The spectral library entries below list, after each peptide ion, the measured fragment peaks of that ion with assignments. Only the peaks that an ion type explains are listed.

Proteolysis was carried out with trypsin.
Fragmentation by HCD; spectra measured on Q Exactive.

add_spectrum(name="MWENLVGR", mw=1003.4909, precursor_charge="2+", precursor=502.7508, mass=[687.377,290.132,873.455,558.335,318.126,331.208,232.140,669.366,428.718,444.292,670.352,357.177,316.129,541.309,447.170,856.429,244.092,200.140,226.081,228.134,216.099,430.172,288.133,314.182,456.244,215.112,674.298], intensity=[100,50,43,34,13,11,10,9,8,8,5,3,3,3,3,3,2,2,2,2,2,2,1,1,1,1,1], annotation=["y6","a2","y7","y5","b2","y3","y2","y6-H2O","y7-NH3++","y4","y6-NH3","internal ENL","internal WE","y5-NH3","b3","y7-NH3","internal EN","internal NL-CO","internal EN-H2O","internal NL","internal EN-CO","internal WEN","internal WE-CO","y3-NH3","internal ENLV","y2-NH3","b5"])
Estimated confidence: 99%

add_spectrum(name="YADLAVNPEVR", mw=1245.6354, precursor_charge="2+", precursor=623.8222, mass=[784.436,713.397,1012.550,350.136,614.328,207.112,274.188,897.521,235.108,500.285,1083.586,300.156,747.372,597.302,483.259,371.193,341.145,257.161], intensity=[100,87,80,68,66,58,51,39,32,32,25,22,15,14,13,11,9,8], annotation=["y7","y6","y9","b3","y5","a2","y2","y8","b2","y4","y10","internal ADL","b7","y5-NH3","y4-NH3","internal ADLA","internal NPE","y2-NH3"])
Estimated confidence: 99%

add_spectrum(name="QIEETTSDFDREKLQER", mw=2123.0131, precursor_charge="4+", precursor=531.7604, mass=[711.851,762.375,610.821,668.335,286.153,812.898,877.426,479.774,527.508,225.123,214.155,527.260,482.225,432.221,475.239,537.286,474.903,508.584,703.332], intensity=[100,55,42,39,34,30,27,21,19,19,18,15,14,12,11,11,11,11,10], annotation=["y11++","y12++","y9++","y10++","y2-H2O","y13++","y14++","y7++","p-NH3++++","b2-NH3","a2","p-H2O++++","b4-H2O","y3","y11+++ 13C","y8++","y11+++","y12+++","y11-NH3++"])
Estimated confidence: 99%

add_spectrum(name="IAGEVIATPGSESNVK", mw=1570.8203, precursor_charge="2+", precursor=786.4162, mass=[817.401,989.485,1102.567,918.447,357.175,258.107,470.262,371.190,242.149,286.139,447.255,1201.633,442.266,971.473,343.197,572.229,720.349,800.375,901.413,799.394,1084.559,360.221,1387.694,399.223,413.240,663.331,343.157], intensity=[100,52,42,41,27,22,19,17,17,16,13,13,12,10,9,9,9,8,7,7,6,4,4,4,4,4,4], annotation=["y8","y10","y11","y9","internal AGEV","internal AGE","b5","b4","b3","internal GEV","y4","y12","a5","y10-H2O","y3-NH3","internal PGSESN","y7","y8-NH3","y9-NH3","y8-H2O","y11-H2O","y3","y14","internal GEVI","internal EVIA","y6","internal TPGS"])
Estimated confidence: 98%

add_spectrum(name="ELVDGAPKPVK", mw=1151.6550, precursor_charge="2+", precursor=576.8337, mass=[215.138,811.464,226.154,343.233,568.380,910.533,696.437,243.133,225.122,455.771,272.124,226.117,422.274,406.236,215.101,496.240,325.221,246.180,244.093,639.417,348.722,324.188,284.696,471.327], intensity=[100,80,77,55,53,44,43,38,17,13,13,12,11,9,7,7,7,6,6,6,5,5,5,5], annotation=["a2","y8","internal PK","y3","y5","y9","y7","b2","b2-H2O","y9++","internal VDG","internal GAP","internal PKPV","y8++","internal VD","b5-H2O","y3-H2O","y2","internal DGA","y6","y7++","b3-H2O","y5++","y4"])
Estimated confidence: 99%

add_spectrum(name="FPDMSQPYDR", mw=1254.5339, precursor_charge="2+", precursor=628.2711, mass=[1011.417,550.259,896.388,765.346,554.738,1108.463,678.316,217.132,360.154,533.234,344.124,453.209], intensity=[100,71,61,57,33,30,17,17,16,15,12,10], annotation=["y8","y4","y7","y6","y9++","y9","y5","a2","b3","y4-NH3","internal PDM","y3"])
Estimated confidence: 99%